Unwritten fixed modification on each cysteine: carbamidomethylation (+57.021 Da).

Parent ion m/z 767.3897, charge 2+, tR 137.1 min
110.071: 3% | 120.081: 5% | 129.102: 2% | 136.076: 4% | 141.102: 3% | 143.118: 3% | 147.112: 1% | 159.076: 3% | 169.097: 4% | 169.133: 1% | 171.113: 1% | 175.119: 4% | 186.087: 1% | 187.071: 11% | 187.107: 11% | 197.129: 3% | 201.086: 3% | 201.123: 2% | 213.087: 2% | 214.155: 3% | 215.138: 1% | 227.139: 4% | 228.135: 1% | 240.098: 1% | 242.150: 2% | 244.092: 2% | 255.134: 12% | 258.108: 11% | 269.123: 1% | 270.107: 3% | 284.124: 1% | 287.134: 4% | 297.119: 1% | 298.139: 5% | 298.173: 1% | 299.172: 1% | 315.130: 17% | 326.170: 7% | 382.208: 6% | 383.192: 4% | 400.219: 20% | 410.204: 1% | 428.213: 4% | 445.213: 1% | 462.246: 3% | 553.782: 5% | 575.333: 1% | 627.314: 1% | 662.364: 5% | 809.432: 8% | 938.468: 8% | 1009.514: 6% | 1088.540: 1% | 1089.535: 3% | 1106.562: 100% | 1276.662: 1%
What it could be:
* GEAGIPAEFSIWTR (prob. 99%)
Monoisotopic mass: 1532.7623 Da
Precursor mass error: +1.6 ppm
Explained intensity: 76%
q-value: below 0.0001
Organism: Mus musculus
Order not fixed by the main ion series: G1-E2, W12-T13
Annotated peaks: 120.08 = F immonium, 141.10 = int(PA-CO), 143.12 = int(GI-CO), 159.08 = a2+, 169.10 = int(PA), 171.11 = int(GI), 175.12 = y1+, 187.07 = b2+, 201.09 = int(EA), 201.12 = int(SI), 240.10 = b3-H2O+, 242.15 = int(AGI), 258.11 = b3+, 287.13 = a4+, 297.12 = b4-H2O+, 298.14 = int(PAE), 315.13 = b4+, 400.22 = a5+, 410.20 = b5-H2O+, 428.21 = b5+, 445.21 = y3-NH3+, 462.25 = y3+, 553.78 = y9++, 575.33 = y4+, 662.36 = y5+, 809.43 = y6+, 938.47 = y7+, 1009.51 = y8+, 1088.54 = y9-H2O+, 1089.54 = y9-NH3+, 1106.56 = y9+, 1276.66 = y11+

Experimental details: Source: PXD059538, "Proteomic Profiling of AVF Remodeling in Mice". Organism: Mus musculus. The digest was prepared with trypsin. Data acquired on Q Exactive HF.